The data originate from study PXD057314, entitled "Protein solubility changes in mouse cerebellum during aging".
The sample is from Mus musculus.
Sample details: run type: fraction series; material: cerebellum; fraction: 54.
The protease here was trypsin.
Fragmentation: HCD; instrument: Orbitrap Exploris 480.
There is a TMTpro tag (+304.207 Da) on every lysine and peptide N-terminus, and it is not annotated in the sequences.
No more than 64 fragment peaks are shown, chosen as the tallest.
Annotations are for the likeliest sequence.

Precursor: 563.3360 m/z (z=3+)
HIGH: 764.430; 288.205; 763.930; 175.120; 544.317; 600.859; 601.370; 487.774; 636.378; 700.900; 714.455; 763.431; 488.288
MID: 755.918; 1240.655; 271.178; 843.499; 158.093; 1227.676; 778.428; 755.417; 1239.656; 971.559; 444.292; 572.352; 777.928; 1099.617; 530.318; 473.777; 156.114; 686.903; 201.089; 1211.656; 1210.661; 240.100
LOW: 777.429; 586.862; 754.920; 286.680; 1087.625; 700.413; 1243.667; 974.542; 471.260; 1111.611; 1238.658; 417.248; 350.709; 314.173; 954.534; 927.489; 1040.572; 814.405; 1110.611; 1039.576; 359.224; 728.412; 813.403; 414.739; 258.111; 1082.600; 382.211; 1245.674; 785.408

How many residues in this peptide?
A total of 11 residues.

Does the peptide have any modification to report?
None.

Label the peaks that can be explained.
175.120 y1 +R
288.205 y2 +L
417.248 y3 +E
488.288 y4 +A
601.370 y5 +I
714.455 y6 +L
843.499 y7 +E
971.559 y8 +Q
1099.617 y9 +Q
1227.676 y10 +Q
359.224 b3^2+ +RQQ
974.542 b5 +QE
487.774 b5^2+
1087.625 b6 +L
544.317 b6^2+
600.859 b7^2+ +I
636.378 b8^2+ +A
700.900 b9^2+ +E
158.093 y1-17
271.178 y2-17
471.260 y4-17
954.534 y8-17
1082.600 y9-17
1210.661 y10-17
572.352 b2-17
286.680 b2-17^2+
700.413 b3-17
350.709 b3-17^2+
414.739 b4-17^2+
201.089 internal AE
240.100 internal QE-18
258.111 internal QE
314.173 internal IAE
1211.656 y10-17 13C

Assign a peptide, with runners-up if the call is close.
  RQQQELIAELR (confident)

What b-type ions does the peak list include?
b3, b5, b6, b7, b8 and b9.

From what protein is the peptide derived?
Formin-like protein 2 (Fmnl2, A2APV2), residues 1022 to 1032.